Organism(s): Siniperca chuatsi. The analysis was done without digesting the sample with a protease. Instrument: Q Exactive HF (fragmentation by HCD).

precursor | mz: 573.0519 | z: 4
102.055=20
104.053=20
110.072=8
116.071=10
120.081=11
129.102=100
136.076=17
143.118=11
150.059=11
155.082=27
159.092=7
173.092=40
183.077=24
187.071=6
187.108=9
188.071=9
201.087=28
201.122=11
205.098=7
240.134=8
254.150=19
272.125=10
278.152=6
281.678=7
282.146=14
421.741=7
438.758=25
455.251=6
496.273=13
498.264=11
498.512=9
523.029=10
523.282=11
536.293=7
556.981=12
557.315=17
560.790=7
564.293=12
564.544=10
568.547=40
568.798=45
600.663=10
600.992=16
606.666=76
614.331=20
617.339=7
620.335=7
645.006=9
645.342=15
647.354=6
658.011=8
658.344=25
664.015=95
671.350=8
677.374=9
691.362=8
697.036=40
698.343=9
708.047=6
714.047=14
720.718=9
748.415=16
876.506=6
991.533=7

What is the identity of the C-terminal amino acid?
The residue is methionine (M).

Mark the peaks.
150.059 -> y1 +M; 278.152 -> y2 +K; 281.678 -> y4(2+) +RK; 677.374 -> y5 +D; 748.415 -> y6 +A; 876.506 -> y7 +K; 438.758 -> y7(2+); 991.533 -> y8 +D; 496.273 -> y8(2+); 560.790 -> y9(2+) +E; 617.339 -> y10(2+) +I; 606.666 -> y14(3+); 645.006 -> y15(3+) +D; 664.015 -> y16(3+) +G; 498.264 -> y16(4+); 697.036 -> y17(3+) +V; 523.029 -> y17(4+); 720.718 -> y18(3+) +A; 201.087 -> b2 +EA; 671.350 -> b17(3+); 714.047 -> b18(3+) +K; 183.077 -> b2-18; 282.146 -> b3-18; 698.343 -> b12-18(2+); 102.055 -> a1; 173.092 -> a2; 568.547 -> precursor-18(4+); 568.798 -> precursor-17(4+); 187.071 -> int(AD); 272.125 -> int(VGD); 104.053 -> Imm-M; 159.092 -> Imm-W; 498.512 -> y16(4+) M+1; 523.282 -> y17(4+) M+1; 645.342 -> y15(3+) M+1

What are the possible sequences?
EAVGDWRKNIEDKADRKKM
P(correct): 0.99